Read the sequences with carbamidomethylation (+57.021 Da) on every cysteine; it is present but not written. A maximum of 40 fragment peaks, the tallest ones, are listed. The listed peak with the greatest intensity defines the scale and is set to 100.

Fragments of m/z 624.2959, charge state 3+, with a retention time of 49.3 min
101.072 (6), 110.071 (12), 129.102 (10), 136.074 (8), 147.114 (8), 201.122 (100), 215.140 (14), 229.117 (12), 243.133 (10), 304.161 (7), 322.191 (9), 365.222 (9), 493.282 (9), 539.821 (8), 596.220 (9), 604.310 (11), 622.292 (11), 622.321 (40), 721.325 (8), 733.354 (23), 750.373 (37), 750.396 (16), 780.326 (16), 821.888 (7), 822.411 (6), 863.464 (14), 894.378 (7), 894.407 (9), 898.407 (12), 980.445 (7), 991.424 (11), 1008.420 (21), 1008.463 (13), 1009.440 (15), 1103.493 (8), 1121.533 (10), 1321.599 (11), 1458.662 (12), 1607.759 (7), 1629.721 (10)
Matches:
1. DILAHDNDNLQEQFAK (high, 99%)
Mods: none
Elemental formula: C80H123N23O29
Precursor mass error: -10.6 ppm
Cleavages seen: 10 of 15
Residues whose order the peaks leave open: D1-I2, L3-A4, D6-D8, F14-A15
Identified fragments:
y1	147.114
y3	365.222
y4	493.282
y5	622.321
y6	750.373
y7	863.464
y11	1321.599
y12	1458.662
y14(2+)	821.888
b2	229.117
b8	894.407
b9	1008.420
b10	1121.533
y1-H2O	129.102
y5-H2O	604.310
y6-NH3	733.354
y12-NH3(2+)	721.325
b9-NH3	991.424
b10-H2O	1103.493
a2	201.122
a9	980.445
imm. Q	101.072
imm. H	110.071

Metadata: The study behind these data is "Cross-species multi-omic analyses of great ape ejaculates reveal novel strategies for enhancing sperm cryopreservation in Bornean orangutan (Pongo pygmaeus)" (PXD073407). Species listed for the study: Pan troglodytes and Pongo pygmaeus. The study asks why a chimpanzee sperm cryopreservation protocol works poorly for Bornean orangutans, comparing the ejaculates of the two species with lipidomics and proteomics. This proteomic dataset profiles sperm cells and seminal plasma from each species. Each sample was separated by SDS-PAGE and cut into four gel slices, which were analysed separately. Recorded for this sample: material: sperm cells. Protease for the digest: trypsin. Recorded on Orbitrap Fusion.